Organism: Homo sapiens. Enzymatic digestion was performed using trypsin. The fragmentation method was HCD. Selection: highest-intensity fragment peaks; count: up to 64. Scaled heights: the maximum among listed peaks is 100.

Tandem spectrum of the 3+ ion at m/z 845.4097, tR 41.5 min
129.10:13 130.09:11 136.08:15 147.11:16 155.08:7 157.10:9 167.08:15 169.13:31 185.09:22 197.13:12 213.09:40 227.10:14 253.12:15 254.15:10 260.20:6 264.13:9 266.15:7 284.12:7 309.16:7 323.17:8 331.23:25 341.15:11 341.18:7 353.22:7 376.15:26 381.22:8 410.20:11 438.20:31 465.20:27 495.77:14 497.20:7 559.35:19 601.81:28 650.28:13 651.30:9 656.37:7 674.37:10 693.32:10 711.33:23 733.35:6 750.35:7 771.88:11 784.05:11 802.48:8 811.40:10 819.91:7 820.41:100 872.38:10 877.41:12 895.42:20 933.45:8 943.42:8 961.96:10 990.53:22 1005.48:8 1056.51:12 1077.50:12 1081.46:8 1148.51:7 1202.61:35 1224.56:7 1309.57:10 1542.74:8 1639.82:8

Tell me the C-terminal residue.
Lysine (K).

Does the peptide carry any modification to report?
Yes. Modification entry: deamidation on Q15.

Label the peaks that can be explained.
147.11 y1 +K; 260.20 y2 +I; 331.23 y3 +A; 559.35 y5 +LD; 674.37 y6 +D; 990.53 y9 +GMK; 495.77 y9²⁺; 1202.61 y11 +PD; 601.81 y11²⁺; 1542.74 y15; 771.88 y15²⁺; 1639.82 y16 +P; 820.41 y16²⁺; 933.45 y18²⁺ +PE; 961.96 y19²⁺ +G; 1005.48 y20²⁺ +S; 1077.50 y22²⁺ +GS; 784.05 y24³⁺ +PV; 185.09 b2 +PS; 381.22 b4 +PV; 895.42 b10; 129.10 y1-H2O; 130.09 y1-NH3; 811.40 y16-H2O²⁺; 167.08 b2-H2O; 264.13 b3-H2O; 877.41 b10-H2O; 157.10 a2; 254.15 a3; 353.22 a4; 155.08 internal-GP; 169.13 internal-PV-CO; 197.13 internal-PV; 213.09 internal-PD; 227.10 internal-PE; 284.12 internal-GPE; 309.16 internal-PPGG; 341.15 internal-PGGQ[Deamidated]; 341.18 internal-SPVG; 438.20 internal-PPGGQ[Deamidated]

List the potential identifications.
PSPVGSSGPEPPGGQ[Deamidated]PDGMKDLDAIK (0.99)